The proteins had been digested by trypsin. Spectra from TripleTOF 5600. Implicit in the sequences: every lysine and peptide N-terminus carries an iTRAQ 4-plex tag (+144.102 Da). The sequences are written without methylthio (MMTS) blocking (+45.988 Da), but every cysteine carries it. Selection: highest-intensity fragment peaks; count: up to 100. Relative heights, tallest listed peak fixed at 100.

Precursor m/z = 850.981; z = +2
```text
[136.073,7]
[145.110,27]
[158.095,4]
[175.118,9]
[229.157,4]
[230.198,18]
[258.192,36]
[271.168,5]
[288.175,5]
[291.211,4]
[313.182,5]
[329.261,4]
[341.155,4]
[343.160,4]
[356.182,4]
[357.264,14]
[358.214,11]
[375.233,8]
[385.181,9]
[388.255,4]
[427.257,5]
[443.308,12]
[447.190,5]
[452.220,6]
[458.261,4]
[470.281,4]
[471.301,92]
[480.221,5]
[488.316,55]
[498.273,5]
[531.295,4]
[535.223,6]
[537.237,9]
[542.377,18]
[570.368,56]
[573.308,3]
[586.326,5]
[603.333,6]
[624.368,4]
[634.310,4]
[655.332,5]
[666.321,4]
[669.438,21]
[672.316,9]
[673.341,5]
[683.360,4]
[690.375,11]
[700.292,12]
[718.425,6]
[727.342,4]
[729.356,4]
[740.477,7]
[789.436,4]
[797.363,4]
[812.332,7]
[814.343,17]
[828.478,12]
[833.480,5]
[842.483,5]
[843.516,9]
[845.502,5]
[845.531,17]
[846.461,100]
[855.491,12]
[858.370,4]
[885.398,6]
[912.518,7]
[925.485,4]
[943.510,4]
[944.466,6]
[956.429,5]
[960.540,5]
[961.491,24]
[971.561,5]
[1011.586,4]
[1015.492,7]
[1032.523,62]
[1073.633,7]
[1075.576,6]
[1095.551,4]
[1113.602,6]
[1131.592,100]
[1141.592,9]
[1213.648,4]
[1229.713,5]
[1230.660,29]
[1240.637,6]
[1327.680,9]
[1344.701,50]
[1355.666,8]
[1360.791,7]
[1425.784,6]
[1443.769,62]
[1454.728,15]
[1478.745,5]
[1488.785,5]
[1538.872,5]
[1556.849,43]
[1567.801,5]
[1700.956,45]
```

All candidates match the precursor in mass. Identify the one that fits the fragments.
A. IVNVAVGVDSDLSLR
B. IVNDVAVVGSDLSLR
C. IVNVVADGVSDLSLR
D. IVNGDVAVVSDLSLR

Answer: C
Ion types: b and y; matched: 16 for A, 15 for B, 22 for C and 14 for D.

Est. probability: 99%
Fragment assignments: 175.118 [y1] | 375.233 [y3] | 488.316 [y4] | 603.333 [y5] | 690.375 [y6] | 789.436 [y7] | 846.461 [y8] | 961.491 [y9] | 1032.523 [y10] | 1131.592 [y11] | 1230.660 [y12] | 1344.701 [y13] | 1443.769 [y14] | 258.192 [b1] | 357.264 [b2] | 471.301 [b3] | 570.368 [b4] | 669.438 [b5] | 740.477 [b6] | 855.491 [b7] | 912.518 [b8] | 1011.586 [b9] | 1213.648 [b11] | 673.341 [y6-NH3] | 944.466 [y9-NH3] | 1015.492 [y10-NH3] | 1327.680 [y13-NH3] | 230.198 [a1] | 329.261 [a2] | 443.308 [a3] | 542.377 [a4] | 1700.956 [p] | 343.160 [internal VADG] | 145.110 [tag ion]